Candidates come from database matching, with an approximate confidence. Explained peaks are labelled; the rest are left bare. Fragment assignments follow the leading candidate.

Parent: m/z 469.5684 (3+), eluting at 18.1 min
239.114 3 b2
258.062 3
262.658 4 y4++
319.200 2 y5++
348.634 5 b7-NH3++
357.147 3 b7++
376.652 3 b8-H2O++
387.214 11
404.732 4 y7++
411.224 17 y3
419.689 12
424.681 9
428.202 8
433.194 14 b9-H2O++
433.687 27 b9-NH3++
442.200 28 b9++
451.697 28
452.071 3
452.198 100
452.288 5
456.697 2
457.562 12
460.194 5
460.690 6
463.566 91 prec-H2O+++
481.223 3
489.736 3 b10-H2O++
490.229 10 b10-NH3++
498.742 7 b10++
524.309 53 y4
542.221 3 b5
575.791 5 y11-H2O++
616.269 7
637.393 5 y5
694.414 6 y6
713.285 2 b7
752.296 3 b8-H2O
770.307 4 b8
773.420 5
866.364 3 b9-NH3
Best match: THDTSGNGLLTYK (prob. 99%)
Modifications: none
Calculated monoisotopic mass: 1405.6838 Da
Error: -0.3 ppm
Cleavages seen: 7 of 12
Protein match: Pyruvate carboxylase (pycA, A0A0H3JRU9)
Position in protein: 742-754
Peptide ends: one end was not made by the enzyme
Residues whose order the peaks leave open: T1-H2, D3-S5, T11-K13

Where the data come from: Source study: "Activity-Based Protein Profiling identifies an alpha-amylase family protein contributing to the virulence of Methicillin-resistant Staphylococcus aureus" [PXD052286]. The sample is from Staphylococcus aureus. Proteolysis was carried out with trypsin. Fragmentation by CID; spectra measured on LTQ Orbitrap.